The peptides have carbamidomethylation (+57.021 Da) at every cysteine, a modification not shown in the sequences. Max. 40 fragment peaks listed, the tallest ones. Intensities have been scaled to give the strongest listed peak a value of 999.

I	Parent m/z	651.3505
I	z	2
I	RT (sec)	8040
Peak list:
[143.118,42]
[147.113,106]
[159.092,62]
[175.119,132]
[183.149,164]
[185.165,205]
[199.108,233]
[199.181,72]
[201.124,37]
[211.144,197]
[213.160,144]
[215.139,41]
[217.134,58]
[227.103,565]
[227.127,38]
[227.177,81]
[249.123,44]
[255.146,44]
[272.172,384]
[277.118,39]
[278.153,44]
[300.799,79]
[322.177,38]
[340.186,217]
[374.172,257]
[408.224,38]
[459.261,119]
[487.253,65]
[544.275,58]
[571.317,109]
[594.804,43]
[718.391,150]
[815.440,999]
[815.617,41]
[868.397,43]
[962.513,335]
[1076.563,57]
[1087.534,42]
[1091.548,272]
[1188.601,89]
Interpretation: LPEFPFGLEPR
Probability: 99%
Next best: nothing close
Chemical formula: C63H92N14O16; Peptide ends: one end was not made by the enzyme
Fragment ions: 175.119: y1+ | 272.172: y2+ | 571.317: y5+ | 718.391: y6+ | 815.440: y7+ | 408.224: y7++ | 962.513: y8+ | 1091.548: y9+ | 1188.601: y10+ | 594.804: y10++ | 211.144: b2+ | 340.186: b3+ | 487.253: b4+ | 255.146: y2-NH3+ | 322.177: b3-H2O+ | 183.149: a2+ | 459.261: a4+ | 199.108: internal-PE-CO | 227.103: internal-PE | 249.123: internal-EF-CO | 277.118: internal-EF | 374.172: internal-PEF | 544.275: internal-PFGLE

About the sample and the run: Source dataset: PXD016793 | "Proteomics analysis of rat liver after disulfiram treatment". Sampled organism(s): Rattus norvegicus. The sample: strain: Sprague-Dawley; material: liver; treatment: disulfiram; dose: 100 mg/kg body weight; medium: standard diet; time: 12 weeks. The digest was prepared with trypsin. Measured on Q Exactive (HCD).